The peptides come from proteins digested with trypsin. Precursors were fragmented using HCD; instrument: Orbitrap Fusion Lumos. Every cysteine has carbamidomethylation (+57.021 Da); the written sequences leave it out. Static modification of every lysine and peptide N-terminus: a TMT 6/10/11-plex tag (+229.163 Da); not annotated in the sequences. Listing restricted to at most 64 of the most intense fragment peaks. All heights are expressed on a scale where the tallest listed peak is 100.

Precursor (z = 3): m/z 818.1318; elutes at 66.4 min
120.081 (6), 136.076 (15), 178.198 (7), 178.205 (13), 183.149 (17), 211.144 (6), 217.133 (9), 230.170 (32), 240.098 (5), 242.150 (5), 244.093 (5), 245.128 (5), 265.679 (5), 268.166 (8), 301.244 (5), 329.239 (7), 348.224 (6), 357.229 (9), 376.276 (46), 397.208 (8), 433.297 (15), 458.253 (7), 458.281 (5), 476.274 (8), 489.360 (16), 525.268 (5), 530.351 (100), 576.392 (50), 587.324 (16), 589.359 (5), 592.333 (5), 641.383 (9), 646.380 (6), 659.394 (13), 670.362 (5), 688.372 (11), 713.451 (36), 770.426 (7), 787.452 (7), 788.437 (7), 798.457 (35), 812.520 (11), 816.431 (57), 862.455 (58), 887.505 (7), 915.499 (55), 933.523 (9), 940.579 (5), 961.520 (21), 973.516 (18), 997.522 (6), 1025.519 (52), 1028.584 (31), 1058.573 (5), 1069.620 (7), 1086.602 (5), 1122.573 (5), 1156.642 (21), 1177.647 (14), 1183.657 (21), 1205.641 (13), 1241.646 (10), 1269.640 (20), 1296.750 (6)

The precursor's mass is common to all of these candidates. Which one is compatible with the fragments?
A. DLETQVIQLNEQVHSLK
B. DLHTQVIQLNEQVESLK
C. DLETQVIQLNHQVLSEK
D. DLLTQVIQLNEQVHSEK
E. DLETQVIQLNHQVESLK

A
b and y ions matched to peaks: 18 for A, 4 for B, 13 for C, 2 for D and 15 for E.

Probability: 99%
Ions assigned:
ion	m/z
y1	376.276
y2	489.360
y3	576.392
y4	713.451
y4²⁺	357.229
y5	812.520
y6	940.579
y7	1069.620
y8	1183.657
y8²⁺	592.333
y9	1296.750
b2	458.281
b3	587.324
b4	688.372
b5	816.431
b6	915.499
b7	1028.584
b8	1156.642
y4-H2O²⁺	348.224
b4-H2O	670.362
b15-H2O²⁺	973.516
a5	788.437
a6	887.505
int IQ	242.150
int NE	244.093
cleaved tag	230.170